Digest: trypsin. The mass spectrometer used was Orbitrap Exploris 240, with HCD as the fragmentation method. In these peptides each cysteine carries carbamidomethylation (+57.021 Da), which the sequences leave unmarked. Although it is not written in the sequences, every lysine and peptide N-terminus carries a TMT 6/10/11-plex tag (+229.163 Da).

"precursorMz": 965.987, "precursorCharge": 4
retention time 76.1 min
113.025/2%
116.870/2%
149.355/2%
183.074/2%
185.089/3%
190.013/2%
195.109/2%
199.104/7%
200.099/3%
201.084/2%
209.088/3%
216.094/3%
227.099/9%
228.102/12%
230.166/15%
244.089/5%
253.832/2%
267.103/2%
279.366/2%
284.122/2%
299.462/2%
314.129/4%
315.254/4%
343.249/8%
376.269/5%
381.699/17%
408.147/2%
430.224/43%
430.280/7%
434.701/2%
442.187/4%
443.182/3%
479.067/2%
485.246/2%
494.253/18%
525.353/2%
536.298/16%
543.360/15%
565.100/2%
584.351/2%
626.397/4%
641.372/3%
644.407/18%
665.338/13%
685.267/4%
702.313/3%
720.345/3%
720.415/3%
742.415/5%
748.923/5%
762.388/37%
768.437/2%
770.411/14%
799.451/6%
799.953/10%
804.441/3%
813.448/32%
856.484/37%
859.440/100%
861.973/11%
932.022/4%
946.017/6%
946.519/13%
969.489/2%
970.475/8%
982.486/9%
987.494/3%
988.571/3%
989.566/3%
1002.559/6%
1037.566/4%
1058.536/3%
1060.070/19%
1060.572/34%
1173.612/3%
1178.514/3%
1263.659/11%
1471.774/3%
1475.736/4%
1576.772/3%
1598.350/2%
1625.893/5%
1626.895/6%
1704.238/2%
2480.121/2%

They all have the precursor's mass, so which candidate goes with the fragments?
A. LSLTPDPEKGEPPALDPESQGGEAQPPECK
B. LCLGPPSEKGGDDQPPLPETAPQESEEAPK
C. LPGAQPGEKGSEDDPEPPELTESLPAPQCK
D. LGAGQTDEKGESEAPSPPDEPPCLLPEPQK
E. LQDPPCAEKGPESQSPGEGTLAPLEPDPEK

LSLTPDPEKGEPPALDPESQGGEAQPPECK, listed as A. Matched fragment ions of the b and y series: 22 for A, 2 for B, 3 for C, 2 for D and 2 for E.

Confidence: almost certain
Fragment matches:
internal-EA-H2O: 183.07
internal-PP: 195.11
internal-TP: 199.10
internal-AQ: 200.10
internal-EA: 201.08
internal-PE-H2O: 209.09
internal-SQ: 216.09
internal-PE: 227.10
cleaved tag: 230.17
internal-GGE: 244.09
internal-GEP: 284.12
internal-TPD: 314.13
a1: 315.25
b1: 343.25
y1: 376.27
y4^2: 381.70
y5^2: 430.22
b2: 430.28
internal-PESQ: 442.19
y6-H2O^2: 485.25
y6^2: 494.25
b3-H2O: 525.35
y2: 536.30
b3: 543.36
internal-PEK: 584.35
b4-H2O: 626.40
internal-PEKG: 641.37
b4: 644.41
y3: 665.34
b9^2: 720.42
b10^2: 748.92
y4: 762.39
internal-PEKGE: 770.41
b11-H2O^2: 804.44
b11^2: 813.45
b6: 856.48
y5: 859.44
b12^2: 861.97
b14^2: 946.02
b14^2 13C: 946.52
y6-H2O: 969.49
y6-NH3: 970.48
y6: 987.49
b15^2: 1002.56
y7: 1058.54
b16^2: 1060.07
b16^2 13C: 1060.57
b11: 1625.89
b11 13C: 1626.90